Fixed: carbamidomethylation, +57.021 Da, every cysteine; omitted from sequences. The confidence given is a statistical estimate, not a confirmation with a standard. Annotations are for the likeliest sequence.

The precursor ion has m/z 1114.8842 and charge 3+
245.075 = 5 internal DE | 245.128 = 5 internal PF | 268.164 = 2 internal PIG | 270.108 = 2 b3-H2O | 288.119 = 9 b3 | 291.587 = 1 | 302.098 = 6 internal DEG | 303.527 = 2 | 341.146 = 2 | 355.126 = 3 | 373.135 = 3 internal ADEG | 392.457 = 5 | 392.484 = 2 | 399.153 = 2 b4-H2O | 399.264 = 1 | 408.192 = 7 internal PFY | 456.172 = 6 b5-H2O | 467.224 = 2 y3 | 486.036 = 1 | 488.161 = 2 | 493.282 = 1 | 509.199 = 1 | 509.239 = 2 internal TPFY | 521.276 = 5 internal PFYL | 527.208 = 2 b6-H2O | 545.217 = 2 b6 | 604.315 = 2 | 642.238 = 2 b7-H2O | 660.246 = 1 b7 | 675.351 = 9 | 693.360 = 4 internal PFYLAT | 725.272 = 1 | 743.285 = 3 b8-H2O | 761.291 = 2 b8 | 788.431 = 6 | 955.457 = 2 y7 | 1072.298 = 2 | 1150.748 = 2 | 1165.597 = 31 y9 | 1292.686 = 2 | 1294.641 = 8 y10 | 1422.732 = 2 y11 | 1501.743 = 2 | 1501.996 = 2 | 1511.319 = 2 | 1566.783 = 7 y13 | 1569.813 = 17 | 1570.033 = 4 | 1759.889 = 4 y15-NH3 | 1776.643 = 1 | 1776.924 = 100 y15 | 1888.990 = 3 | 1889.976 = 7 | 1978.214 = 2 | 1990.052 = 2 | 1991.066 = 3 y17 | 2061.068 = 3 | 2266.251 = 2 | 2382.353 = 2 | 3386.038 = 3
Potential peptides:
* TADEGADTPFYLATLPIGSKEPINQFVYER 90%
PTMs: none
Calculated mass: 3341.6456 Da
Error: -4.4 ppm
Intensity explained: 70%
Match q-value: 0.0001
Protein's organism: Schistosoma mansoni
Stretches of unproven order: T1-D3, E4-A6, P9-A13, T14-L15, P16-I17, G18-S19, P22-I23, N24-V27, Y28-R30

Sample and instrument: In terms of species, the sample is from Schistosoma mansoni. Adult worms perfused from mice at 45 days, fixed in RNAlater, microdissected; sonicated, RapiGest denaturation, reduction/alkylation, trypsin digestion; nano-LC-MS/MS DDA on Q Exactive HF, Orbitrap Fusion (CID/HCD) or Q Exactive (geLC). Sample details: material: esophageal fragment; time: adult, 45 days after mouse infection. Protease: trypsin.